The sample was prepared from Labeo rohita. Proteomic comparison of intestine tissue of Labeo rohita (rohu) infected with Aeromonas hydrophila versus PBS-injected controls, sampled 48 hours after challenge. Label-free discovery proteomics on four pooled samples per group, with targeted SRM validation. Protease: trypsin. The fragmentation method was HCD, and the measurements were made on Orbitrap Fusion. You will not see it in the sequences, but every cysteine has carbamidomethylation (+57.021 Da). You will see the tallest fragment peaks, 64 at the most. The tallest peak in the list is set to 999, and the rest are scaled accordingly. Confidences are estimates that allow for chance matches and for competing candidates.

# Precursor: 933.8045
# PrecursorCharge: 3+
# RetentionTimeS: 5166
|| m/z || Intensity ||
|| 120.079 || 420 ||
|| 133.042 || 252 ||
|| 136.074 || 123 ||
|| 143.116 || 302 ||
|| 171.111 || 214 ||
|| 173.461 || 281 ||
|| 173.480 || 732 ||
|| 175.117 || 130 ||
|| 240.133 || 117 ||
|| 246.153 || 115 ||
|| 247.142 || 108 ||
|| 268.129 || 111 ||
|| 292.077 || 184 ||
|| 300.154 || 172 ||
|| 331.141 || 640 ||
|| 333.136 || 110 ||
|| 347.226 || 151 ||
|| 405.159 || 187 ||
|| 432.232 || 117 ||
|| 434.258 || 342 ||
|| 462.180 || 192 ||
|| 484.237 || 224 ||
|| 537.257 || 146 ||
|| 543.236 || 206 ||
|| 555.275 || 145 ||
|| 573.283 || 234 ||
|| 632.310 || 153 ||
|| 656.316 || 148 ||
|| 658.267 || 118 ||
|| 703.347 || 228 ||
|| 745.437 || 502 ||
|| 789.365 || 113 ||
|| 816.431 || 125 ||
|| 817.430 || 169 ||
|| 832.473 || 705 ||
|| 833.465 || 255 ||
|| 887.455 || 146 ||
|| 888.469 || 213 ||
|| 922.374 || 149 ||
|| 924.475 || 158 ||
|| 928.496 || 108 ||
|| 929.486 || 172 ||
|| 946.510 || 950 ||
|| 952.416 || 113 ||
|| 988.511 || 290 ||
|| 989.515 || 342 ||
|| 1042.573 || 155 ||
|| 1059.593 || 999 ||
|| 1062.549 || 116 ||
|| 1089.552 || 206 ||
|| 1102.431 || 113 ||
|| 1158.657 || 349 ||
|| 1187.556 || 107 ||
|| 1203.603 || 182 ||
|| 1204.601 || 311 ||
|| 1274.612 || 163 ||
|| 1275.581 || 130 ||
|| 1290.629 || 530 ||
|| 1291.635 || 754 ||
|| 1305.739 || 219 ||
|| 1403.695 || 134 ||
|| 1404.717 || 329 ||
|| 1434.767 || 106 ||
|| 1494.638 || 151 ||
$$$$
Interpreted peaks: 347.226 [y3 +SIK] | 434.258 [y4 +S] | 745.437 [y7 +PTI] | 832.473 [y8 +S] | 946.510 [y9 +N] | 1059.593 [y10 +L] | 1158.657 [y11 +V] | 1305.739 [y12 +F] | 1434.767 [y13 +E] | 924.475 [y17++] | 171.111 [b2 +GL] | 300.154 [b3 +E] | 573.283 [b6 +TTA] | 952.416 [b9 +TYD] | 1494.638 [b14] | 928.496 [y9-H2O] | 929.486 [y9-NH3] | 1042.573 [y10-NH3] | 484.237 [b5-H2O] | 555.275 [b6-H2O] | 656.316 [b7-H2O] | 143.116 [a2] | 247.142 [internal FV] | 543.236 [internal PSTQE] | 120.079 [imm(F)] | 136.074 [imm(Y)]
Potential peptides:
#1 GLETTATYDPSTQEFVLNSPTISSIK [high, 99%]
Modifications: none
Molecular formula: C123H195N29O45
Monoisotopic mass: 2798.3862 Da
Bond coverage: 13 of 25
Residues whose order the peaks leave open: G1-L2, T4-A6, T7-D9, P10-Q13, P20-I22, S24-K26
Another precursor seems to contribute: AVCMLSNTTAIAEAWAR/2 at m/z 932.96, with 175.117 [y1] | 246.153 [y2] | 331.141 [b3] | 432.232 [y3] | 462.180 [b4] | 632.310 [y5] | 703.347 [y6] | 816.431 [y7] | 988.511 [y9] | 1089.552 [y10] | 1203.603 [y11] | 1290.629 [y12]